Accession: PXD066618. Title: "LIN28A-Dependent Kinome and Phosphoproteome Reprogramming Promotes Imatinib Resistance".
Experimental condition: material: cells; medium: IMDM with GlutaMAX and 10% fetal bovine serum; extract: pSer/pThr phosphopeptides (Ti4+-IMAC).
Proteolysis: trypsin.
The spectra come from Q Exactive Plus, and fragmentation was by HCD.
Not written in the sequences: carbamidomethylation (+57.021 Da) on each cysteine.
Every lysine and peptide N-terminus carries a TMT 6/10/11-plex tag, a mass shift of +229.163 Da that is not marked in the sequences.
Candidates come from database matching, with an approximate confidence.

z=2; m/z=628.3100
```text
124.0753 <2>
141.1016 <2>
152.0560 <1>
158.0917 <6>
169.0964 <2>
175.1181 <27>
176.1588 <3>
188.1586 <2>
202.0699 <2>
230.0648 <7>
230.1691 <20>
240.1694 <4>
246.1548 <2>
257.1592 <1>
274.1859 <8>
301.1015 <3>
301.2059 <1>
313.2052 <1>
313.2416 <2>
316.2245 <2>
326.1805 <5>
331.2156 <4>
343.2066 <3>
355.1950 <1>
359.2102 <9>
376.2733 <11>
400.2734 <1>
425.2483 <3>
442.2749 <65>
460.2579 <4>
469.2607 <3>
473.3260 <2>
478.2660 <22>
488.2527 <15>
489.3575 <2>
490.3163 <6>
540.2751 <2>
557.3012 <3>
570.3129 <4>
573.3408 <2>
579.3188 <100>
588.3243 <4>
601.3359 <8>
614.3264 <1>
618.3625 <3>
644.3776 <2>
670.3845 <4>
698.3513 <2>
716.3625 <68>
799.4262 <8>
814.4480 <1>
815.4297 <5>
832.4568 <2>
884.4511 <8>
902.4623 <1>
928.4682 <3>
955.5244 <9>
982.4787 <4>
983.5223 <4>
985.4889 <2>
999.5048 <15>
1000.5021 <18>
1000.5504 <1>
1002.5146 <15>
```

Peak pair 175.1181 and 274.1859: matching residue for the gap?
Gap: 99.0678 | Match: valine (V) | Residue mass: 99.0684

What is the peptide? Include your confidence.
EELDVS[Phospho]VR 99%

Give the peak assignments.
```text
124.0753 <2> unknown
141.1016 <2> unknown
152.0560 <1> unknown
158.0917 <6> y1-NH3
169.0964 <2> unknown
175.1181 <27> y1
176.1588 <3> unknown
188.1586 <2> unknown
202.0699 <2> unknown
230.0648 <7> unknown
230.1691 <20> cleaved tag
240.1694 <4> unknown
246.1548 <2> unknown
257.1592 <1> y2-NH3
274.1859 <8> y2
301.1015 <3> unknown
301.2059 <1> unknown
313.2052 <1> unknown
313.2416 <2> unknown
316.2245 <2> unknown
326.1805 <5> unknown
331.2156 <4> a1
343.2066 <3> y3-H3PO4
355.1950 <1> unknown
359.2102 <9> b1
376.2733 <11> unknown
400.2734 <1> unknown
425.2483 <3> unknown
442.2749 <65> y4-H3PO4
460.2579 <4> a2
469.2607 <3> unknown
473.3260 <2> unknown
478.2660 <22> unknown
488.2527 <15> b2
489.3575 <2> unknown
490.3163 <6> unknown
540.2751 <2> unknown
557.3012 <3> y5-H3PO4
570.3129 <4> unknown
573.3408 <2> a3
579.3188 <100> precursor-H3PO4++
588.3243 <4> unknown
601.3359 <8> b3
614.3264 <1> unknown
618.3625 <3> unknown
644.3776 <2> unknown
670.3845 <4> y6-H3PO4
698.3513 <2> b4-H2O
716.3625 <68> b4
799.4262 <8> y7-H3PO4
814.4480 <1> unknown
815.4297 <5> b5
832.4568 <2> unknown
884.4511 <8> b6-H3PO4
902.4623 <1> unknown
928.4682 <3> unknown
955.5244 <9> unknown
982.4787 <4> unknown
983.5223 <4> b7-H3PO4
985.4889 <2> unknown
999.5048 <15> unknown
1000.5021 <18> unknown
1000.5504 <1> unknown
1002.5146 <15> unknown
```